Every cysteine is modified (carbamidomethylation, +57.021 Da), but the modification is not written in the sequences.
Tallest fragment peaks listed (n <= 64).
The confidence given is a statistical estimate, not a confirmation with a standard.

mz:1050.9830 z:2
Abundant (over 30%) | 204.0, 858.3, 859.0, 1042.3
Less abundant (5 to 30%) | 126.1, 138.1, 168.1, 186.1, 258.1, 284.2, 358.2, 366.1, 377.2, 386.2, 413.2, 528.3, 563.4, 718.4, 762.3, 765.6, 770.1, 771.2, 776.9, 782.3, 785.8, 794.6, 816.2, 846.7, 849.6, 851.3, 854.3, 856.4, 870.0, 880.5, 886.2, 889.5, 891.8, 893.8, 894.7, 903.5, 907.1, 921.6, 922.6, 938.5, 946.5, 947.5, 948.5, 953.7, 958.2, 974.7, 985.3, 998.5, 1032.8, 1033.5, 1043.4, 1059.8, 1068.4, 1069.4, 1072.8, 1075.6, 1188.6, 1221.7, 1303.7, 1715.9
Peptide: GEAGAPGEEDIQ(deam)GPTKADTEK
Chance of being right: 98%
PTMs: deamidation on Q12
Chemical formula: C86H137N23O38
Mass error: +0.9 ppm
Intensity explained: 37%
Backbone bonds with an ion: 10 of 20
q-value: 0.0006
Precursor neutral mass: 2099.951 Da
Peak assignments: 258.1 b3, 358.2 a5, 377.2 y3, 386.2 b5, 563.4 y5, 770.1 b16++, 849.6 y16-H2O++, 858.3 y16++, 889.5 y8, 922.6 y18++, 946.5 y9, 947.5 y9 isotope, 958.2 y19++, 998.5 a11, 1042.3 prec-H2O++, 1075.6 y10, 1188.6 y11, 1303.7 y12, 1715.9 y16

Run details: organism=Homo sapiens. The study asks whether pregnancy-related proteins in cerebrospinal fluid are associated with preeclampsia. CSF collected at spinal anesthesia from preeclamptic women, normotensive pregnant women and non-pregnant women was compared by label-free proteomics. CSF (1 mL) taken before anesthetic administration, centrifuged within one hour, stored at -80 °C; label-free LC-MS/MS on an Orbitrap Fusion Lumos. The sample: material: cerebrospinal fluid. Enzymatic digestion was performed using trypsin. These are HCD spectra acquired on Orbitrap Fusion Lumos. MS2 resolution: low (0.5 m/z tolerance).